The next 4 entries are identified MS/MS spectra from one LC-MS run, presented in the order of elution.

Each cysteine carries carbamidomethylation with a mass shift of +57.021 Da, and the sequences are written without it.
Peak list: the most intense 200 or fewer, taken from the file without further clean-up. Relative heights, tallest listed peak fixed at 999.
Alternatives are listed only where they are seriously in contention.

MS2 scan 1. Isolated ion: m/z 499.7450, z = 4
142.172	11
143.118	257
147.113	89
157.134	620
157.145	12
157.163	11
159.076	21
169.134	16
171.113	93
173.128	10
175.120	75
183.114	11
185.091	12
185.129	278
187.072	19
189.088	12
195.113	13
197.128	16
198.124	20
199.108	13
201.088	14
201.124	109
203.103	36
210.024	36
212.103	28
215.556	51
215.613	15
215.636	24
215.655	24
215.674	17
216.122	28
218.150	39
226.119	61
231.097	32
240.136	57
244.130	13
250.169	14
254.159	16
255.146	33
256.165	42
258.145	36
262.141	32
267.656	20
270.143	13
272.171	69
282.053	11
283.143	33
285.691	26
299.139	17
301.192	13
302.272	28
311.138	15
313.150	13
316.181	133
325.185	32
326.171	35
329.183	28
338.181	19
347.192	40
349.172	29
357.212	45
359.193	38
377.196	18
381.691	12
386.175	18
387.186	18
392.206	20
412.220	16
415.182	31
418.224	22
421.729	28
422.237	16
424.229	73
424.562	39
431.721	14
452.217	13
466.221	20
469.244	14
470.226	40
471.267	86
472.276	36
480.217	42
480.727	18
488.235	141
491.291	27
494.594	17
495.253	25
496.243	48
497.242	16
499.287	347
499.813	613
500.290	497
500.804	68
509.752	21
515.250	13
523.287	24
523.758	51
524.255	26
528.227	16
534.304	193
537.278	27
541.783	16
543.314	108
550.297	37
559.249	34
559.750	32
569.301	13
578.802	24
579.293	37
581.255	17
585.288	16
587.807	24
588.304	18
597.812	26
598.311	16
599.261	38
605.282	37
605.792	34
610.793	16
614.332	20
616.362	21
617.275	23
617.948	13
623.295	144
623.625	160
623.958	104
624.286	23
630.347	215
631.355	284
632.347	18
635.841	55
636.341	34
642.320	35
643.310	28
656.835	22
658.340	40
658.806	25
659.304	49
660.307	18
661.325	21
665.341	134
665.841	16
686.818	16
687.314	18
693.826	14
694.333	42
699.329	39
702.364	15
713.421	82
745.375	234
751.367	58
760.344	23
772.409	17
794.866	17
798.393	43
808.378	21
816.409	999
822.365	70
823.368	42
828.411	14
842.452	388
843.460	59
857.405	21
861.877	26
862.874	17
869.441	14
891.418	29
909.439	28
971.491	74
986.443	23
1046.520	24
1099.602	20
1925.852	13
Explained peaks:
| m/z | ion |
|---|---|
| 147.113 | y1 +K |
| 262.141 | y2 +D |
| 349.172 | y3 +S |
| 496.243 | y4 +F |
| 659.304 | y5 +Y |
| 822.365 | y6 +Y |
| 480.217 | y7++ +H |
| 559.249 | y9++ +GT |
| 623.295 | y16+++ |
| 587.807 | b11++ |
| 392.206 | b11+++ |
| 244.130 | y2-H2O |
| 431.721 | b8-NH3++ |
| 578.802 | b11-H2O++ |
| 579.293 | b11-NH3++ |
| 497.242 | y4 13C |
| 559.750 | y9++ 13C |
| 588.304 | b11++ 13C |
| 623.625 | y16+++ 13C |
| 623.958 | y16+++ 13C2 |
| 660.307 | y5 13C |
| 823.368 | y6 13C |
Hits:
  KPRPGEVDGTHYYFSDK, probability 0.90
Theoretical neutral mass: 1994.9486 Da
Explained intensity: 10%
Bond coverage: 9 of 16
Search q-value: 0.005
Species: Ectocarpus siliculosus
Residues whose order the peaks leave open: P2-D8, G9-T10
Probable second peptide in the scan: AVTEKEPNPPVYR/3 at m/z 500.60, with b2 171.113, y1 175.120, y2 338.181, y4 534.304, y5 631.355, b6 658.340, y7 842.452, b8 869.441, y8 971.491

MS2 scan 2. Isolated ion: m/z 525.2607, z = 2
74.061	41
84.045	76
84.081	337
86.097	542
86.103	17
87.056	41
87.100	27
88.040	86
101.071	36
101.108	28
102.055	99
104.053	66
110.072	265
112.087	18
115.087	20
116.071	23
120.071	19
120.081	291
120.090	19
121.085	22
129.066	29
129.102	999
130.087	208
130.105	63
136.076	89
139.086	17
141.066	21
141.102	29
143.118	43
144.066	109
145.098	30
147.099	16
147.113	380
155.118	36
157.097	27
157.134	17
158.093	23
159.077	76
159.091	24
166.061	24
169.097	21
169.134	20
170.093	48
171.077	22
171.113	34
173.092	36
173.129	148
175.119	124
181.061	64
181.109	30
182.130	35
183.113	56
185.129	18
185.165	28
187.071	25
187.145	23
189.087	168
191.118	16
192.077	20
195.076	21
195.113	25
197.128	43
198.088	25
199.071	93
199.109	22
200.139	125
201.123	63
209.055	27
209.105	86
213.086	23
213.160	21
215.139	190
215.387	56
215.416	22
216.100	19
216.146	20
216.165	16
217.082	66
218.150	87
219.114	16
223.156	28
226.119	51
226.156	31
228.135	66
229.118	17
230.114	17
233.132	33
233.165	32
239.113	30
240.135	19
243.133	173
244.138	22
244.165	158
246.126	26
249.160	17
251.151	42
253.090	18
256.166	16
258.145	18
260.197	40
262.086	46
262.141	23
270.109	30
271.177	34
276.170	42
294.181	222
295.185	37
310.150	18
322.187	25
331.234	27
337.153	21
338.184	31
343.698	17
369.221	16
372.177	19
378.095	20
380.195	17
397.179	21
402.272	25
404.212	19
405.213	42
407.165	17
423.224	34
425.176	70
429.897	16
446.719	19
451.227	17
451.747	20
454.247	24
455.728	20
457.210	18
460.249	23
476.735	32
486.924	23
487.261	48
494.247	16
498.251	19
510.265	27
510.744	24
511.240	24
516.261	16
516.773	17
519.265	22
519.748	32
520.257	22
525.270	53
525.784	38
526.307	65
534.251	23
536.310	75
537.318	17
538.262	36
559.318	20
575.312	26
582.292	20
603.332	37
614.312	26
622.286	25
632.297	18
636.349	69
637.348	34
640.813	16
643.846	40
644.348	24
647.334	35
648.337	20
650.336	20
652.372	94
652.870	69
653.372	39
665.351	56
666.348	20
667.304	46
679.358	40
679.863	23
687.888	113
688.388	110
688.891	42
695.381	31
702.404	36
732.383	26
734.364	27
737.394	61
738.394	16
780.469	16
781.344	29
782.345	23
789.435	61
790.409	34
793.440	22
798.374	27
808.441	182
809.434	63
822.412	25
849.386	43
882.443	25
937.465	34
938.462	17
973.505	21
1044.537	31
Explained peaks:
| m/z | ion |
|---|---|
| 175.119 | y1 +R |
| 276.170 | y2 +T |
| 405.213 | y3 +E |
| 534.251 | y4 +E |
| 647.334 | y5 +L |
| 734.364 | y6 +S |
| 849.386 | y7 +D |
| 201.123 | b2 +SL |
| 516.261 | b5 +DSL |
| 158.093 | y1-NH3 |
| 183.113 | b2-H2O |
| 498.251 | b5-H2O |
| 173.129 | a2 |
| 74.061 | imm(T) |
| 84.045 | imm(E-H2O) |
| 86.097 | imm(L/I) |
| 88.040 | imm(D) |
| 102.055 | imm(E) |
| 112.087 | imm(R-NH3) |
| 87.100 | imm(L/I) 13C |
| 648.337 | y5 13C |
Hits:
  SLDSLEETR, probability 0.90
Theoretical neutral mass: 1048.5037 Da
Explained intensity: 15%
Bond coverage: 7 of 8
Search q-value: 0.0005
Species: Ectocarpus siliculosus
Residues whose order the peaks leave open: S1-L2
Probable second peptide in the scan: DTAHLENKELEFK/3 at m/z 525.27, with y1 147.113, b2 217.082, y2 294.181, y3 423.224, b4 425.176, y4 536.310, b5 538.262, y5 665.351, b6 667.304, b7 781.344, y6 793.440

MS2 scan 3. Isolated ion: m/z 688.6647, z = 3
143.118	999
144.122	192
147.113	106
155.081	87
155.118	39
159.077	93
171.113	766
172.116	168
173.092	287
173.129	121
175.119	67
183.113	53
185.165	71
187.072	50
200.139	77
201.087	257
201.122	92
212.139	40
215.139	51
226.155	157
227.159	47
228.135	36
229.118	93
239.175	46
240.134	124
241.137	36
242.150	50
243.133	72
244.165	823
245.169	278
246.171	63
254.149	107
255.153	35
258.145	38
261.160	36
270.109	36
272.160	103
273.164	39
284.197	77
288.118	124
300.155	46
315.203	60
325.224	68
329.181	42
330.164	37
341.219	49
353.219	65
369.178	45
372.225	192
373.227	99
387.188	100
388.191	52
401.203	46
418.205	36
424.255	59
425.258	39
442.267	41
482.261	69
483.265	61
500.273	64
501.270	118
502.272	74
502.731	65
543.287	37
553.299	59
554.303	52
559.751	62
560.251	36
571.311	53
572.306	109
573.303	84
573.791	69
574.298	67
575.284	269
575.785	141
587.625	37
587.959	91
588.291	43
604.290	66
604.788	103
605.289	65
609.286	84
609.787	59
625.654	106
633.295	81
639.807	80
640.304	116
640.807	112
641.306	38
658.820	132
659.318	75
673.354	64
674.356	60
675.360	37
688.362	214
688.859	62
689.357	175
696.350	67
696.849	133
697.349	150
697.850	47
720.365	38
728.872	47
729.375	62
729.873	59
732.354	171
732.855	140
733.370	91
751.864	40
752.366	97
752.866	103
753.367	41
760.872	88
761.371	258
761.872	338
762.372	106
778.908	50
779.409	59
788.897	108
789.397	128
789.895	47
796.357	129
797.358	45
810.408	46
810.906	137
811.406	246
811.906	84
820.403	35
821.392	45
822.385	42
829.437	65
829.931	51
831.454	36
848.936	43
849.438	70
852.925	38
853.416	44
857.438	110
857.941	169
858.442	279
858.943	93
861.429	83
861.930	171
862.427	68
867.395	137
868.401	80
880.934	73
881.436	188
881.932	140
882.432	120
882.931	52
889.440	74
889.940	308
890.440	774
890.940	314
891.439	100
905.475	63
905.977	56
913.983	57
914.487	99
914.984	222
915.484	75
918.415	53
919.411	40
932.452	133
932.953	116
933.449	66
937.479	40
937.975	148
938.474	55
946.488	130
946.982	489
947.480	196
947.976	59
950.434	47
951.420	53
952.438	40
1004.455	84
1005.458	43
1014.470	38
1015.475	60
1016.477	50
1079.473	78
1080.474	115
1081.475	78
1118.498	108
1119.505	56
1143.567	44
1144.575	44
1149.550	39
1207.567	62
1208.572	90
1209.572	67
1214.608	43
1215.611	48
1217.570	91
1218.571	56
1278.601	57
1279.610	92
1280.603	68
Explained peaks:
| m/z | ion |
|---|---|
| 175.119 | y1 +R |
| 418.205 | y4 +GGE |
| 633.295 | y6 +SQ |
| 796.357 | y7 +Y |
| 867.395 | y8 +A |
| 1004.455 | y9 +H |
| 502.731 | y9++ |
| 1118.498 | y10 +N |
| 559.751 | y10++ |
| 1217.570 | y11 +V |
| 609.286 | y11++ |
| 658.820 | y12++ +V |
| 732.354 | y13++ +F |
| 788.897 | y14++ +L |
| 853.416 | y15++ +E |
| 588.291 | y16+++ +G |
| 932.452 | y17++ +T |
| 201.087 | b2 +AE |
| 946.488 | b9 |
| 173.092 | a2 |
| 560.251 | y10++ 13C |
| 609.787 | y11++ 13C |
| 659.318 | y12++ 13C |
| 732.855 | y13++ 13C |
| 789.397 | y14++ 13C |
| 789.895 | y14++ 13C2 |
| 797.358 | y7 13C |
| 868.401 | y8 13C |
| 932.953 | y17++ 13C |
| 933.449 | y17++ 13C2 |
| 1005.458 | y9 13C |
| 1119.505 | y10 13C |
| 1218.571 | y11 13C |
Hits:
  AETGELFVVNHAYSQGGER, probability 0.90
Theoretical neutral mass: 2062.9708 Da
Explained intensity: 15%
Bond coverage: 14 of 18
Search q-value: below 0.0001
Species: Ectocarpus siliculosus
Residues whose order the peaks leave open: A1-E2, S14-Q15, G16-E18
Probable second peptide in the scan: AVIGTVELAKEEM[+15.9949]TAEGAPK/3 at m/z 687.36, with y1 147.113, b2 171.113, y2 244.165, b3 284.197, y3 315.203, b4 341.219, y4 372.225, b5 442.267, y5 501.270, y6 572.306, y7 673.354

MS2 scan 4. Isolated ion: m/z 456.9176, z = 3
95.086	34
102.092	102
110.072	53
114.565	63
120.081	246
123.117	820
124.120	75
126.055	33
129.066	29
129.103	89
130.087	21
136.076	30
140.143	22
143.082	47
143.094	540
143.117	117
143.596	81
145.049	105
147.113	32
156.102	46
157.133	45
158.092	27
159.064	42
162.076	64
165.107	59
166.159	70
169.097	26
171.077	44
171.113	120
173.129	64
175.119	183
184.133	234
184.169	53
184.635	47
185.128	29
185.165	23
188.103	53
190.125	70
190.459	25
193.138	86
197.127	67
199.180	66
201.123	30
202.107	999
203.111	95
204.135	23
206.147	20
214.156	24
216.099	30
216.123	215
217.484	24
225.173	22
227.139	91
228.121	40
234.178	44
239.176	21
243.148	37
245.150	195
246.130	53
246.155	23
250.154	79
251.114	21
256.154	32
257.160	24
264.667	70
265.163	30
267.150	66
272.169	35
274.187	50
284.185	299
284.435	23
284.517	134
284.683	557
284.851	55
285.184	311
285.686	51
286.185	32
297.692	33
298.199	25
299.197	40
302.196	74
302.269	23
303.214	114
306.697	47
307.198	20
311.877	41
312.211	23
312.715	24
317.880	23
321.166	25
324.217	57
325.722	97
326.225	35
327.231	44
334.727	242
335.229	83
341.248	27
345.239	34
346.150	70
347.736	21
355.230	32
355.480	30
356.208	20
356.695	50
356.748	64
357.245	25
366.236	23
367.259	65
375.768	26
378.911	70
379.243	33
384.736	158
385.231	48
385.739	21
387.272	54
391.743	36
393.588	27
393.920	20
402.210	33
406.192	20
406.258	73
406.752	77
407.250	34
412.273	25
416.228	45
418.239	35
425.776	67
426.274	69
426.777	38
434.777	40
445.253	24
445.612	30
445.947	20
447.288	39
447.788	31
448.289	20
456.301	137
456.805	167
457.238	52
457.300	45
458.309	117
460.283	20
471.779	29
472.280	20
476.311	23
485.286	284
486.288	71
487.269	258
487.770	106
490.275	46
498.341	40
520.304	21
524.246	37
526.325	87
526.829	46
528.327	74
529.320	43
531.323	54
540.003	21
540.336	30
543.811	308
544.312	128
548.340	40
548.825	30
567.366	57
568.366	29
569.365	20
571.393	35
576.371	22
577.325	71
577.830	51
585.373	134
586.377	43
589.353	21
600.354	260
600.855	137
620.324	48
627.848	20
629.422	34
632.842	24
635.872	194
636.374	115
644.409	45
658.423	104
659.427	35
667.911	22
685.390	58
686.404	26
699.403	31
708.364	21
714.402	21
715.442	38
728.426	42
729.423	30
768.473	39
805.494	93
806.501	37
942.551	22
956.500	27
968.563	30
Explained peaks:
| m/z | ion |
|---|---|
| 175.119 | y1 +R |
| 274.187 | y2 +V |
| 387.272 | y3 +I |
| 571.393 | y5 +IA |
| 658.423 | y6 +S |
| 805.494 | y7 +F |
| 942.551 | y8 +H |
| 471.779 | y8++ |
| 520.304 | y9++ +P |
| 577.325 | y11++ +GG |
| 627.848 | y12++ +T |
| 216.099 | b2 +NT |
| 158.092 | y1-NH3 |
| 188.103 | a2 |
| 110.072 | imm(H) |
| 120.081 | imm(F) |
| 472.280 | y8++ 13C |
| 577.830 | y11++ 13C |
| 659.427 | y6 13C |
| 806.501 | y7 13C |
Hits:
  NTGGPHFSIAIVR, probability 0.90
Theoretical neutral mass: 1367.7310 Da
Explained intensity: 8%
Bond coverage: 10 of 12
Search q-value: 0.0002
Species: Ectocarpus siliculosus
Residues whose order the peaks leave open: I9-A10

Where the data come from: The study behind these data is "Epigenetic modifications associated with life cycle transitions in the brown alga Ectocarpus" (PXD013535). Material from Ectocarpus siliculosus was analysed. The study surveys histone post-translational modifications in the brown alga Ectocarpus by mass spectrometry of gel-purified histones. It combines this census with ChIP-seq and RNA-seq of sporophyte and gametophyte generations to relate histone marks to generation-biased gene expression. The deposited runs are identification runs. The sample: strain: Ec32; material: histones from isolated nuclei; extract: acid-extracted histones, SDS-PAGE gel band, protease digest. Proteolytic enzyme: trypsin. The fragmentation method was HCD, and the measurements were made on Q Exactive HF-X.